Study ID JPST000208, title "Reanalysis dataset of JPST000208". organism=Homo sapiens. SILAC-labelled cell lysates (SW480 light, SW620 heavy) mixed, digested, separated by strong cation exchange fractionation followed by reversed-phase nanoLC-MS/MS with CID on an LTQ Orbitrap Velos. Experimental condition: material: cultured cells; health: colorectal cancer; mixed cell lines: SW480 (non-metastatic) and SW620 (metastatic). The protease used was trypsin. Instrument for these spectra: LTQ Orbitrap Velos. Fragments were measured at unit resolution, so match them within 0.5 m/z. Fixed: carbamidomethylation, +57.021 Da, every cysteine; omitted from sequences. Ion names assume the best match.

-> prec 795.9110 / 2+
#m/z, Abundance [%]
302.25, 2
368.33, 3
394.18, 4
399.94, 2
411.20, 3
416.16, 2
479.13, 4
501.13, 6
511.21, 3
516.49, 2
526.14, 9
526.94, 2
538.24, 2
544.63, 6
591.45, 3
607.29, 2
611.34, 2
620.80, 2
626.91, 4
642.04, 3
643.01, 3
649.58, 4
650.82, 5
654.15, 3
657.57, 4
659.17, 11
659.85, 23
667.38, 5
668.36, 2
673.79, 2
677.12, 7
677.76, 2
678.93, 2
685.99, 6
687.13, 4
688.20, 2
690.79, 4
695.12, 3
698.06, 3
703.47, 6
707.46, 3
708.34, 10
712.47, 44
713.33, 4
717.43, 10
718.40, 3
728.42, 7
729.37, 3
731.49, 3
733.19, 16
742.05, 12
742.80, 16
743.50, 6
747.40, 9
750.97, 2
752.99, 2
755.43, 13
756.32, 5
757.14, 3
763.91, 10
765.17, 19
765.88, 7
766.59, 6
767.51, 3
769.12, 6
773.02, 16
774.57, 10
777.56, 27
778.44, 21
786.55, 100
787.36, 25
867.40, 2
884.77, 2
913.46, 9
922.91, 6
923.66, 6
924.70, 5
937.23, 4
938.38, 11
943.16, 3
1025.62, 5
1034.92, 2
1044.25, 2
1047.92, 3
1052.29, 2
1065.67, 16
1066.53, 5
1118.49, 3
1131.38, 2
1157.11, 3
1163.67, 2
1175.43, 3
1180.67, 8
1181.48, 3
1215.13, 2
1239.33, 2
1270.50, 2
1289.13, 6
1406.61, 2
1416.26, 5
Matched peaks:
707.46: y(5)
1065.67: y(8) +KET
1180.67: y(9) +D
411.20: b(3) +LCH
526.14: b(4) +D
1175.43: b(9)
765.17: b(6)-H2O
755.43: a(6)
786.55: prec-H2O 2+
526.94: b(4) M+1
1066.53: y(8) M+1
1181.48: y(9) M+1
Putative IDs:
  LCHDKETYKLQR, probability 99%
Molecular formula: C68H111N21O21S | Theoretical neutral mass: 1589.7984 Da | Share of listed intensity explained: 26% | Bonds covered: 4 of 11 | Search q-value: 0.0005 | Protein match: Integral membrane protein 2B (ITM2B, Q9Y287) | Location: 222-233 | Neutral mass: 1589.807 Da